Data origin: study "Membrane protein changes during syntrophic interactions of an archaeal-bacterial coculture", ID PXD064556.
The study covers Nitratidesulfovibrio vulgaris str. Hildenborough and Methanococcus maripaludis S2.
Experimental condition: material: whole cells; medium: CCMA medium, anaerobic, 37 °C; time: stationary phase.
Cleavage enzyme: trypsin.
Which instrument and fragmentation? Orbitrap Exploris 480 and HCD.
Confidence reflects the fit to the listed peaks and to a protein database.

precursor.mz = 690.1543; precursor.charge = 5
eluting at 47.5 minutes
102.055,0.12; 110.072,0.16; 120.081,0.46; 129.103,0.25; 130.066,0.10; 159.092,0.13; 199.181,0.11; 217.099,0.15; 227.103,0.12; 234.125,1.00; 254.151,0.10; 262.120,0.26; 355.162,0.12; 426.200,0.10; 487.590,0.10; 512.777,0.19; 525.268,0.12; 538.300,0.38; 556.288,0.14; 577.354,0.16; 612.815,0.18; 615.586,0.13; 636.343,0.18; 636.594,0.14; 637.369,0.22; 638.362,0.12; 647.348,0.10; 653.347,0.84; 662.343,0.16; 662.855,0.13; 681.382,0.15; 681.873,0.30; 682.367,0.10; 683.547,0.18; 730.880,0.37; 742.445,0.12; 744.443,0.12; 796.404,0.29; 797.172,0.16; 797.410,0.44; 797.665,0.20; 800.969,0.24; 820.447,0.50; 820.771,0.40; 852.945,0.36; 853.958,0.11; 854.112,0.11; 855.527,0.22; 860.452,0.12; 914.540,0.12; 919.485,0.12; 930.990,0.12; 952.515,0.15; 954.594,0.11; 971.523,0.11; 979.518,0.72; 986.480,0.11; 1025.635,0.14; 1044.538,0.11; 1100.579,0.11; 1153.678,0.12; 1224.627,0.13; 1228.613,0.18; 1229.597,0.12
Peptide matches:
* NFGSWLYHEILEPGVLMHVAESGDKVYTVR: good
Formula: C158H236N40O45S; Monoisotopic mass: 3445.7129 Da; Precursor mass error: +6.4 ppm; Bond coverage: 12 of 29; Order not fixed by the main ion series: N1-F2, G3-Y7, H8-I10, L11-E12, G14-V15, H18-V19, A20-E21, S22-K25, Y27-R30
Identified fragments:
  102.055 Imm-E
  110.072 Imm-H
  120.081 Imm-F
  159.092 Imm-W
  227.103 internal EP
  234.125 a2
  254.151 internal PGV
  262.120 b2
  487.590 y13+++
  512.777 y9++
  538.300 y4
  612.815 y11++
  637.369 y5
  653.347 y18+++
  730.880 y13++
  796.404 y14++
  852.945 y15++
  860.452 y23+++
  930.990 y17++
  979.518 y18++
  1100.579 y20++
  1224.627 y11